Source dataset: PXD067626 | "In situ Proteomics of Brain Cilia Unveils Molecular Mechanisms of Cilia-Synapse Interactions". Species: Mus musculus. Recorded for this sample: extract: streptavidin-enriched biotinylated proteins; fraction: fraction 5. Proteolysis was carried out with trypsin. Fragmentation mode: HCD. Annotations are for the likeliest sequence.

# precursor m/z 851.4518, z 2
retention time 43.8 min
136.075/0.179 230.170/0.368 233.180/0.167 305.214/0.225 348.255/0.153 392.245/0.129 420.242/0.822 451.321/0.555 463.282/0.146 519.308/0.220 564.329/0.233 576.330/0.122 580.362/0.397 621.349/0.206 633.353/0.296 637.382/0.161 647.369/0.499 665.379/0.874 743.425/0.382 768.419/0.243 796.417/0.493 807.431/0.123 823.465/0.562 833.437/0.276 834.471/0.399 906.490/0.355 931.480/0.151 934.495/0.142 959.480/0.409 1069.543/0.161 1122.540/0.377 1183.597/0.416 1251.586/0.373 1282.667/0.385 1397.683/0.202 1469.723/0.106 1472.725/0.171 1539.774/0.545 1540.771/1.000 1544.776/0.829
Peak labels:
451.321  y1 +K(+304.21)
580.362  y2 +E
743.425  y3 +Y
906.490  y4 +Y
1069.543  y5 +Y
1183.597  y7 +GG
1282.667  y8 +V
420.242  b1 +(+304.21)-D
519.308  b2 +V
576.330  b3 +G
633.353  b4 +G
796.417  b5 +Y
959.480  b6 +Y
1122.540  b7 +Y
1251.586  b8 +E
392.245  a1
768.419  a5
931.480  a6
136.075  Imm-Y
305.214  whole tag
Rank 1: (+304.21)-DVGGYYYEK(+304.21) - 99%
Calculated mass: 1700.8907 Da | Intensity explained: 48% | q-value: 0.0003 | Organism: Mus musculus | Measured neutral mass: 1700.889 Da | Cleavage: one end was not made by the enzyme | Residues the ladder does not order: none